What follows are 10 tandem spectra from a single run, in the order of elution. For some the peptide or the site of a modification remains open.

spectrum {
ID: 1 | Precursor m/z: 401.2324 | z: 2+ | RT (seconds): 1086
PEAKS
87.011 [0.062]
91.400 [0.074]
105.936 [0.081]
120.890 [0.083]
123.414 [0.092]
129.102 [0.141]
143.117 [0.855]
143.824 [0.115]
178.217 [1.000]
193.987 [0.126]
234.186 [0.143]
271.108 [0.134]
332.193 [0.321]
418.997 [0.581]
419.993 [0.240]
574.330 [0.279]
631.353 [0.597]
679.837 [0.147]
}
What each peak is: 332.193 -> y4 | 574.330 -> y5 +K(+114.04) | 631.353 -> y6 +G | 129.102 -> y1-H2O | 143.117 -> a2
Best hit: GLGK(+114.04)GGAK
Posterior probability: 90%

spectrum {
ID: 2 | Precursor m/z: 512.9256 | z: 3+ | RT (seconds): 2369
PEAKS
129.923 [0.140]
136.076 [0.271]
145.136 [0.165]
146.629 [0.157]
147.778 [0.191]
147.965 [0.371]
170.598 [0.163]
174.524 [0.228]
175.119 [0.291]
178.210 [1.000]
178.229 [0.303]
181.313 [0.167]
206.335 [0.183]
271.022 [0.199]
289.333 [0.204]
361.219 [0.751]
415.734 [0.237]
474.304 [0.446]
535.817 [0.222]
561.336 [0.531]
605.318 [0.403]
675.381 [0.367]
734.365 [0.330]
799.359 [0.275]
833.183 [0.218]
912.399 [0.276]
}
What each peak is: 175.119 -> y1 +R | 361.219 -> y3 +SV | 474.304 -> y4 +I | 561.336 -> y5 +S | 675.381 -> y6 +N
Best hit: DK(+114.04)ATTSGSNSISVR
Posterior probability: 90%

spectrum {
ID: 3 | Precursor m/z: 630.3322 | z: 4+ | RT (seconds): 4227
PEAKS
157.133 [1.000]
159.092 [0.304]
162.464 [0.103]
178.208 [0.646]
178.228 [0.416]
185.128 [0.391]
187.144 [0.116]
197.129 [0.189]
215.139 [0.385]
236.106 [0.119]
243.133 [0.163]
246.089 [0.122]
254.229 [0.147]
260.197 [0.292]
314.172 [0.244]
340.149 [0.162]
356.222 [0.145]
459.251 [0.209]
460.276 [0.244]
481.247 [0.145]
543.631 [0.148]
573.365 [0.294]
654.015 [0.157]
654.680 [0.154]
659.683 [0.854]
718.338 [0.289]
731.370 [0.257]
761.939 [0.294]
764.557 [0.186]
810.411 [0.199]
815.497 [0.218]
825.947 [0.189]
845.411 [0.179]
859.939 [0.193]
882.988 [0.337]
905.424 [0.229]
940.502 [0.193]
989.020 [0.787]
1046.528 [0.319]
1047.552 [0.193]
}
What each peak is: 260.197 -> y2 +LK | 460.276 -> y4 +AE | 573.365 -> y5 +I | 815.497 -> y6 +K(+114.04) | 825.947 -> y13²⁺ | 882.988 -> y14²⁺ +N | 940.502 -> y15²⁺ +D | 989.020 -> y16²⁺ +P | 659.683 -> y16³⁺ | 1046.528 -> y17²⁺ +D | 185.128 -> b2 +AL | 314.172 -> b3 +E | 157.133 -> a2 | 215.139 -> LE-CO internal | 243.133 -> LE internal
Best hit: ALELDPDNETYKSNLK(+114.04)IAELK
Posterior probability: 98%

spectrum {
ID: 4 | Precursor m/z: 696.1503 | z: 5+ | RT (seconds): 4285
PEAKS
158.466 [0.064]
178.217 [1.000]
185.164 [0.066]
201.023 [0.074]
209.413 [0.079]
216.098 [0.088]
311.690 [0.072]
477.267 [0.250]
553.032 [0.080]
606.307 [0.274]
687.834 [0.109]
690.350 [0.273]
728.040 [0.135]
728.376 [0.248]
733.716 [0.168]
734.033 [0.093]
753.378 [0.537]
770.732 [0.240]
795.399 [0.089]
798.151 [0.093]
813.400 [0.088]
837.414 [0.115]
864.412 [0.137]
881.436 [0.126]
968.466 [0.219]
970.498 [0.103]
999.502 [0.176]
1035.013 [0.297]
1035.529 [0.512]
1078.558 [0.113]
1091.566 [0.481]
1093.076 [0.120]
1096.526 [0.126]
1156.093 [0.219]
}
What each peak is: 477.267 -> y5 | 606.307 -> y6 +E | 753.378 -> y7 +F | 881.436 -> y8 +Q | 968.466 -> y9 +S | 1096.526 -> y11 +GA | 999.502 -> b16²⁺ | 1035.013 -> b17²⁺ +A | 690.350 -> b17³⁺ | 1091.566 -> b18²⁺ +L | 728.040 -> b18³⁺ | 770.732 -> b19³⁺ +Q | 813.400 -> b21³⁺ +AG | 864.412 -> y8-NH3 | 185.164 -> a2 | 216.098 -> SQ internal | 728.376 -> b18³⁺ M+1
Best hit: VLERDQK(+114.04)LSELDDRADALQAGASQFETSAAK
Posterior probability: 90%

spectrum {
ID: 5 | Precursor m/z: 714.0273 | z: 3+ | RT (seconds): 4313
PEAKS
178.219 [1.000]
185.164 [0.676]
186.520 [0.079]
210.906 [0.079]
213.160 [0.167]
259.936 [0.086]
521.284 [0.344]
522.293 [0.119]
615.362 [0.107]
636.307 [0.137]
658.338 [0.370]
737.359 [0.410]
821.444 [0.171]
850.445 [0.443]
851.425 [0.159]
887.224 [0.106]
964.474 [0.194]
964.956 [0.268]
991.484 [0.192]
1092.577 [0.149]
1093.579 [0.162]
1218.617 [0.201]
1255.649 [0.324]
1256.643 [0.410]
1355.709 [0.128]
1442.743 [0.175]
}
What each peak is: 521.284 -> y5 | 636.307 -> y6 +D | 737.359 -> y7 +T | 850.445 -> y8 +L | 1092.577 -> y9 +K(+114.04) | 1255.649 -> y10 +Y | 964.474 -> y17²⁺ | 213.160 -> b2 +VI | 185.164 -> a2 | 1093.579 -> y9 M+1 | 1256.643 -> y10 M+1
Best hit: VIGEDGQSVYK(+114.04)LTDFGAAR
Posterior probability: 90%

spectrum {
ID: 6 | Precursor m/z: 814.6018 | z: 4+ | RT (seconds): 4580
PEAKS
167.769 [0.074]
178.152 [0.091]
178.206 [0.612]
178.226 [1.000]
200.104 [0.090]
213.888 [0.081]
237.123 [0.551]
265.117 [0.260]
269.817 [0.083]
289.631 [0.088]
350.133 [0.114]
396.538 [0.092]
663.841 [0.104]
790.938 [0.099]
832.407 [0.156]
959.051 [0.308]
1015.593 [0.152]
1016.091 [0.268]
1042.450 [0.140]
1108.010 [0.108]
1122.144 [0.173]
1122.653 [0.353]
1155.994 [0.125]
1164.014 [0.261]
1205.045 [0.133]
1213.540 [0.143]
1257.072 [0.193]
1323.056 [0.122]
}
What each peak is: 832.407 -> y12²⁺ | 1042.450 -> y15²⁺ +C(+57.02)ME | 1164.014 -> y17²⁺ +NE | 1213.540 -> y18²⁺ +V | 1257.072 -> y19²⁺ +S | 265.117 -> b2 +TY | 1205.045 -> y18-NH3²⁺ | 237.123 -> a2 | 350.133 -> YAD internal
Best hit: TYADYESVNEC(+57.02)MEGVC(+57.02)KMYEEHLK(+114.04)R
Posterior probability: 55%
Competing matches: TYADYESVNEC(+57.02)MEGVC(+57.02)K(+114.04)MYEEHLKR (35%)
The peaks do not settle the modification site.

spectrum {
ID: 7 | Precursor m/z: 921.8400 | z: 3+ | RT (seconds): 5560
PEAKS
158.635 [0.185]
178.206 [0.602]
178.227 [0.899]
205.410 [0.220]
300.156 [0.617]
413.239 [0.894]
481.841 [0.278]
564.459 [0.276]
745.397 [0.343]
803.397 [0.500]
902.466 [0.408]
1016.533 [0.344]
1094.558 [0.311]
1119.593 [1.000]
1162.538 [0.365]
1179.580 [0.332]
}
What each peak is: 803.397 -> y7 | 902.466 -> y8 +V | 1119.593 -> y20²⁺ | 300.156 -> b3 +AVE | 413.239 -> b4 +L | 745.397 -> b14-H2O²⁺
Best hit: AVELLPDGTANLAK(+114.04)LQLVVENSAQR
Posterior probability: 60%
Competing matches: something else (40%)

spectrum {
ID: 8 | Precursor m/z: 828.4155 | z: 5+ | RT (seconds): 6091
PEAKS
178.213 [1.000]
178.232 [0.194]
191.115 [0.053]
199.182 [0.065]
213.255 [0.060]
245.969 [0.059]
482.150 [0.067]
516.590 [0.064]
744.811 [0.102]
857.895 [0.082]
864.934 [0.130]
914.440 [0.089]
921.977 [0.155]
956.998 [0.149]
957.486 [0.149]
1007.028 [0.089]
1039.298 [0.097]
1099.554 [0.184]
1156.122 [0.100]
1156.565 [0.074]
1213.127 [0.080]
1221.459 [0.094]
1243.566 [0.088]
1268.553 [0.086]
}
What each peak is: 864.934 -> y14²⁺ | 956.998 -> y16²⁺ +AL | 1099.554 -> y19²⁺ +GEV | 1221.459 -> b11 | 744.811 -> b14²⁺ +PIG | 857.895 -> b16²⁺ +LI | 914.440 -> b17²⁺ +L
Best hit: SANYC(+57.02)HTSQGDPIGLILLGEVALGNMYELK(+114.04)HASHISK
Posterior probability: 45%
Competing matches: SANYC(+57.02)HTSQGDPIGLILLGEVALGNMYELKHASHISK(+114.04) (10%); something else (45%)
The peaks do not settle the modification site.

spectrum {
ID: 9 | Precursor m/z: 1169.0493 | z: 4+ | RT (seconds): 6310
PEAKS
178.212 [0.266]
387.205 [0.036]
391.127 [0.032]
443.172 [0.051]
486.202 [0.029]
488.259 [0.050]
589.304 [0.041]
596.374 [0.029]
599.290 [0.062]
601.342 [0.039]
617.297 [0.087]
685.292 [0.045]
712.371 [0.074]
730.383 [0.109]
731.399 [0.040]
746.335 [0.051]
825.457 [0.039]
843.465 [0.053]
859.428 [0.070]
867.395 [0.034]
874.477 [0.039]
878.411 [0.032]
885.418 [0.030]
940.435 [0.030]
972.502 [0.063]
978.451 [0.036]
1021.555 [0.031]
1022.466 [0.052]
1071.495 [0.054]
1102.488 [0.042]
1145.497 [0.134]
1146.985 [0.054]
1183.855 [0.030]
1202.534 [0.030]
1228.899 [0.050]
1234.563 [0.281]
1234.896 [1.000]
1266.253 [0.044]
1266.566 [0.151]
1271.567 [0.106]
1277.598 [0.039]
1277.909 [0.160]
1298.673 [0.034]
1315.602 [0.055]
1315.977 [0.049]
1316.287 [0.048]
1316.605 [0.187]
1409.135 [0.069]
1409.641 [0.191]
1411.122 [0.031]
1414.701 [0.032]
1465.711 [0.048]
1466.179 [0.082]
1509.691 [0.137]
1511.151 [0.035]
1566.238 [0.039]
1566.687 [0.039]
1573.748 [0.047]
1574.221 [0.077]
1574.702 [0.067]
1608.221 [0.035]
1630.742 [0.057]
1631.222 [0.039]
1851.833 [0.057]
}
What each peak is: 488.259 -> y4 | 601.342 -> y5 +L | 874.477 -> y8 +SSV | 1021.555 -> y9 +F | 978.451 -> y17²⁺ | 1145.497 -> y20²⁺ +SC(+57.02)S | 1266.566 -> y21²⁺ +K(+114.04) | 1409.135 -> y23²⁺ +WV | 1234.563 -> y31³⁺ | 387.205 -> b3 +LLC(+57.02) | 617.297 -> b5 +ET | 730.383 -> b6 +L | 843.465 -> b7 +L | 972.502 -> b8 +E | 599.290 -> b5-H2O | 712.371 -> b6-H2O | 825.457 -> b7-H2O | 589.304 -> a5 | 391.127 -> C(+57.02)ET internal | 443.172 -> PGC(+57.02)Q internal | 1234.896 -> y31³⁺ M+1 | 1409.641 -> y23²⁺ M+1
Best hit: LLC(+57.02)ETLLEPGC(+57.02)QLESLWVK(+114.04)SC(+57.02)SFTAAC(+57.02)C(+57.02)SHFSSVLAQNR
Posterior probability: 90%

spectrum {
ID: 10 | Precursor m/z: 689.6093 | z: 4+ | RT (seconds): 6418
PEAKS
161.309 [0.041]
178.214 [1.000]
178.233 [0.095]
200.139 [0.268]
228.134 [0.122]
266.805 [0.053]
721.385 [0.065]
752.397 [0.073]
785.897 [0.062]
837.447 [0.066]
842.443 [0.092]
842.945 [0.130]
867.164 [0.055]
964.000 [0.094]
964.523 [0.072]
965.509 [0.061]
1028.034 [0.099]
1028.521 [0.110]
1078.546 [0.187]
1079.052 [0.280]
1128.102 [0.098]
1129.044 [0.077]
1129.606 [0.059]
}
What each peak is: 965.509 -> y8 | 721.385 -> y11²⁺ +K(+114.04)SF | 785.897 -> y12²⁺ +E | 842.443 -> y13²⁺ +L | 1028.034 -> y16²⁺ +EEI | 1078.546 -> y17²⁺ +T | 1128.102 -> y18²⁺ +V | 752.397 -> y18³⁺ | 228.134 -> b2 +NL | 200.139 -> a2 | 842.945 -> y13²⁺ M+1 | 1079.052 -> y17²⁺ M+1
Best hit: NLATTVTEEILEK(+114.04)SFSEFGKLER
Posterior probability: 85%
Competing matches: something else (15%)

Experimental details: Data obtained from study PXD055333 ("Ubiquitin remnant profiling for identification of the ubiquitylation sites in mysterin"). Sample species: Homo sapiens. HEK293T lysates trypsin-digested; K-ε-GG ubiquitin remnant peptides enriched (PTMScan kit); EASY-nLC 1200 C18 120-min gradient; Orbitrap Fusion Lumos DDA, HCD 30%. Conditions of this sample: strain: HEK293T; material: cells; genotype: mysterin wild type overexpression; extract: K-ε-GG ubiquitin remnant peptide enrichment. The protein sample was treated with trypsin for digestion. Recorded with HCD fragmentation (instrument: Orbitrap Fusion Lumos).